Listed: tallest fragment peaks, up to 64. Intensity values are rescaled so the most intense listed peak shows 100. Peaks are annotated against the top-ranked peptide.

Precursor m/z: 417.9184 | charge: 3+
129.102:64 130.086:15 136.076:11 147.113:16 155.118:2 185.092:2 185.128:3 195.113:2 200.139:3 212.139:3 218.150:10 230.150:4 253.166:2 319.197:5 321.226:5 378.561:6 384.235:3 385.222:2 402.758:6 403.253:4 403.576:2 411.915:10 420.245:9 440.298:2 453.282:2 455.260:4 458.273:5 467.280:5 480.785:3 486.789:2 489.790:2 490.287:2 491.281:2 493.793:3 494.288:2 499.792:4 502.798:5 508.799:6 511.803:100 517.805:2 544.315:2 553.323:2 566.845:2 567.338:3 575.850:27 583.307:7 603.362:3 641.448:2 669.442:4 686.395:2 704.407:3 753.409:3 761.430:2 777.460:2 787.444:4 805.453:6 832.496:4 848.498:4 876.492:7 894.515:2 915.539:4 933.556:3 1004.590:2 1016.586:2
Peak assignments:
ion	m/z
y1	147.113
y2	218.150
y3	319.197
y4	420.245
y5	583.307
y7	753.409
y8(2+)	455.260
y9(2+)	511.803
y10(2+)	575.850
y10(3+)	384.235
b2	230.150
b6	669.442
b7	832.496
b8	933.556
b8(2+)	467.280
b9(2+)	517.805
b10(2+)	553.323
y1-H2O	129.102
y1-NH3	130.086
y2-H2O	200.139
y9-H2O	1004.590
y9-H2O(2+)	502.798
y10-H2O(2+)	566.845
y10-NH3(2+)	567.338
b2-H2O	212.139
b8-H2O	915.539
b8-H2O(2+)	458.273
b9-H2O	1016.586
b9-H2O(2+)	508.799
b10-H2O(2+)	544.315
a6	641.448
prec-H2O(3+)	411.915
LRGL internal	440.298
imm Y	136.076
ID: TKLRGLYTTAK
Estimated confidence: 99%
Mass error: -1.0 ppm
Protein: SAGA-associated factor 29 (SGF29, Q96ES7)
Protein positions: 57-67
Observed mass: 1250.733 Da

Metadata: Sample organism: Homo sapiens. Proteins were subjected to digestion with trypsin. Fragmented using HCD.